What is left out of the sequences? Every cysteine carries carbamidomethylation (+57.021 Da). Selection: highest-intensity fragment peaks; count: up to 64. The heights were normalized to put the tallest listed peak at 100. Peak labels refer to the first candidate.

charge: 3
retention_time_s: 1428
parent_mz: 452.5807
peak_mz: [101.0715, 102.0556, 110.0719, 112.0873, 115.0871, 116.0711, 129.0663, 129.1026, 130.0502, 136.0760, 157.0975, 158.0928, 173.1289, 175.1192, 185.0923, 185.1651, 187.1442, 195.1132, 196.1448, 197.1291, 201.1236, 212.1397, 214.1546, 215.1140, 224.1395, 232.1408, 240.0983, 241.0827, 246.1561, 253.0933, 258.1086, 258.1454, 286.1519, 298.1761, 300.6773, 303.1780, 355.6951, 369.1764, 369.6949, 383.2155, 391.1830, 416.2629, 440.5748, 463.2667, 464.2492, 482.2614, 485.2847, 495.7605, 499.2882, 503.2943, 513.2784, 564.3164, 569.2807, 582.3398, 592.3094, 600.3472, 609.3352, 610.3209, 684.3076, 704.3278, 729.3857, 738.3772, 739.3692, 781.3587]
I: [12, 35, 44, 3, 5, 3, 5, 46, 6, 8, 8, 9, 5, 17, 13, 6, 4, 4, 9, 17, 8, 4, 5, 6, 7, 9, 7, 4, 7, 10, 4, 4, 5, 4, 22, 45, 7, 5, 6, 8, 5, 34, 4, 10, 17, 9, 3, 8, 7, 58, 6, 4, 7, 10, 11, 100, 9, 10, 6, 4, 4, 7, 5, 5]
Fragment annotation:
175.1192: y1 +R
232.1408: y2 +G
303.1780: y3 +A
416.2629: y4 +I
503.2943: y5 +S
600.3472: y6 +P
300.6773: y6 2+
729.3857: y7 +E
499.2882: b4
158.0928: y1-NH3
215.1140: y2-NH3
286.1519: y3-NH3
485.2847: y5-H2O
582.3398: y6-H2O
224.1395: b2-H2O
482.2614: b4-NH3
609.3352: b5-H2O
610.3209: b5-NH3
738.3772: b6-H2O
739.3692: b6-NH3
369.6949: b6-H2O 2+
101.0715: a1
214.1546: a2
129.0663: internal AG
157.0975: internal PS-CO
173.1289: internal SI-CO
185.0923: internal PS
201.1236: internal SI
240.0983: internal EQ-H2O
258.1086: internal EQ
258.1454: internal KE
298.1761: internal PSI
102.0556: Imm-E
112.0873: Imm-R-NH3
Top candidate: QLKEQEPSIAGR
Conf.: confident, 99%
Mods: none
Molecular formula: C57H98N18O20
Calculated monoisotopic mass: 1354.7205 Da
Matched intensity: 64%
Bond coverage: 8 of 11
Source protein: Flavin-containing monooxygenase (LOC127350568, A0A8C4DID8)
Location: 504-515
Protein's organism: Dicentrarchus labrax
Order not fixed by the main ion series: Q1-E4

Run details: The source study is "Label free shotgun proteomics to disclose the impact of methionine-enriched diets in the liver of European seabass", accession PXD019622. Derived from Dicentrarchus labrax. Conditions of this sample: material: liver; time: 85 days of feeding. Protein digestion was performed with trypsin. Instrument of acquisition: Q Exactive.